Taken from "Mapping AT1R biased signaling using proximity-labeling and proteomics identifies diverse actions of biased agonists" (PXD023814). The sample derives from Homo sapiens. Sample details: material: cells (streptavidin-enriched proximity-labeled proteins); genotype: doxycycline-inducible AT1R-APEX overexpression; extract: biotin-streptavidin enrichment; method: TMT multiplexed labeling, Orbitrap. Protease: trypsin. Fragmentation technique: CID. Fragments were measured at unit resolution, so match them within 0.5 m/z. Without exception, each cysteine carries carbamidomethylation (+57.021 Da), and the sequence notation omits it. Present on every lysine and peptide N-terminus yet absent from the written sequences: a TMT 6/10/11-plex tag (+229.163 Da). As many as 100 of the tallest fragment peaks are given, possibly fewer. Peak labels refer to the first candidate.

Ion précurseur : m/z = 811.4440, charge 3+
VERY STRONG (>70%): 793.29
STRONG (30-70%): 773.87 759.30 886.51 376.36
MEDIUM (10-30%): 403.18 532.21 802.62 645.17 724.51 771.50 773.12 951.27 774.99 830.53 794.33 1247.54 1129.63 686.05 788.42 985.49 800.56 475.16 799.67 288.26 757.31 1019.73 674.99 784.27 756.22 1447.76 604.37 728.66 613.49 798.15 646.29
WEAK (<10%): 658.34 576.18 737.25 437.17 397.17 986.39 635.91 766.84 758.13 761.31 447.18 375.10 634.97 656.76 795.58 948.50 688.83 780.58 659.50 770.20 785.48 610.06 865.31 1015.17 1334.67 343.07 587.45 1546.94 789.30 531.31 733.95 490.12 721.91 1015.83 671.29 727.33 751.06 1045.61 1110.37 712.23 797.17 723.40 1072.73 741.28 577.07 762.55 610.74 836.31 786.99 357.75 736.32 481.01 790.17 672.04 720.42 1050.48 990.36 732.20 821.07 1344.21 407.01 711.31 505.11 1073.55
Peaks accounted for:
y2	288.26
y3	403.18
y4	532.21
y5	645.17
y7	886.51
y8	985.49
y18++	1045.61
b1	343.07
b4	658.34
b5	759.30
b10	1334.67
b11	1447.76
b11++	724.51
b12	1546.94
b12++	773.87
b13++	830.53
b15++	951.27
b18++	1129.63
b5-H2O	741.28
y5 isotope	646.29
y8 isotope	986.39
What it could be:
1. ISLDTPDFTDIVLQLEDIR - 99%
PTMs: only the fixed ones
Matched intensity: 32%
Bond coverage: 12 of 18
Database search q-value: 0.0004
Protein match: Low-density lipoprotein receptor-related protein 6 (LRP6, O75581)
Protein positions: 342-360
Taxon: Homo sapiens
Stretches of unproven order: S2-D4, P6-D10